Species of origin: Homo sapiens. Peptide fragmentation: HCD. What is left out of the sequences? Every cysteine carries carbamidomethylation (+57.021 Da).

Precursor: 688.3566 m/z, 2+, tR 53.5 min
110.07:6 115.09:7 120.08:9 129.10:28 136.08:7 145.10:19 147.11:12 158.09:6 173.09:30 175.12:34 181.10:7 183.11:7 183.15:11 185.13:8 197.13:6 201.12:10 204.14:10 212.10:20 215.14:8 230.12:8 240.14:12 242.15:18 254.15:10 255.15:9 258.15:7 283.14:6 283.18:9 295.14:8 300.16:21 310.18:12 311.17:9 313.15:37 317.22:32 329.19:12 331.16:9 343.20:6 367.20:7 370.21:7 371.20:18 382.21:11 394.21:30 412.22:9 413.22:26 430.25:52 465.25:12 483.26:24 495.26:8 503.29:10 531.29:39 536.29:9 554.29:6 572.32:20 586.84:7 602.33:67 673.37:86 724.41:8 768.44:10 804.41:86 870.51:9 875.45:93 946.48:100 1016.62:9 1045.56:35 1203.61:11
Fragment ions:
ion	m/z
y1	175.12
y4	430.25
y5	531.29
y6	602.33
y7	673.37
y8	804.41
y9	875.45
y11	1045.56
y13	1203.61
b2	173.09
b3	230.12
b4	331.16
b11	946.48
y1-NH3	158.09
y4-NH3	413.22
b3-H2O	212.10
b4-H2O	313.15
b5-H2O	412.22
b6-H2O	483.26
b7-H2O	554.29
a2	145.10
TV-H2O internal	183.11
TV internal	201.12
GTV-H2O internal	240.14
VAA internal	242.15
GTV internal	258.15
TVAA internal	343.20
Call: TAGTVAAMAATPSAR
Match probability: 0.99
Close rivals: none found
Formula: C56H98N18O20S
Bonds covered: 10 of 14
From protein: Pseudouridylate synthase TRUB1 (TRUB1, Q8WWH5)
Organism: Homo sapiens
Observed mass: 1374.699 Da
Order taken from the database: T1-A2, V5-A6, P12-A14